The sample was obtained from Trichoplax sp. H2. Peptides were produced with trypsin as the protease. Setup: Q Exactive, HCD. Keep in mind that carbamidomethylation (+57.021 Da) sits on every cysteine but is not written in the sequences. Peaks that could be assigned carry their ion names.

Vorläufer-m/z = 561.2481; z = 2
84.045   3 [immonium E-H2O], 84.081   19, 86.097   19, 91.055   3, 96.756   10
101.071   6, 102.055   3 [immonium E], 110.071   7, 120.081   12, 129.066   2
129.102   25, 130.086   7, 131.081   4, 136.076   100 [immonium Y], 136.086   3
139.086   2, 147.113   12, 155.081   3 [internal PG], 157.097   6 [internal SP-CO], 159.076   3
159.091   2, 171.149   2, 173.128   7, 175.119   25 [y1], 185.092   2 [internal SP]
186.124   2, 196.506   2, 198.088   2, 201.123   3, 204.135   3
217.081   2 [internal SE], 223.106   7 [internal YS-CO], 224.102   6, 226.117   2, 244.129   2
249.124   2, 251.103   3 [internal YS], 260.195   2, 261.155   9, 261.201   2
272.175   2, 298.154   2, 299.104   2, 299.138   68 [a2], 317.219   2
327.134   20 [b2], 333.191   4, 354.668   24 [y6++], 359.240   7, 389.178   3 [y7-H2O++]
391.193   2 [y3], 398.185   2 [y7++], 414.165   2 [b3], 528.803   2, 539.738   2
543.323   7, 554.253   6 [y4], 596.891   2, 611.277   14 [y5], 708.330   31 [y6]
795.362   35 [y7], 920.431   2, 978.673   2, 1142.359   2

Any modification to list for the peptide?
None.

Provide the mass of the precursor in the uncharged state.
Mass (neutral) 1120.482 Da, computed as (m/z − 1.00728) × 2.

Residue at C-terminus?
Arginine [R].

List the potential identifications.
YYSPGYSER [0.99]

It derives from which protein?
Sperm-associated antigen 6 (TRIADDRAFT_50106, B3RQJ5, Trichoplax adhaerens), residues 488 to 496.

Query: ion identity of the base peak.
m/z 136.076 corresponds to immonium Y, i.e. the immonium ion of tyrosine.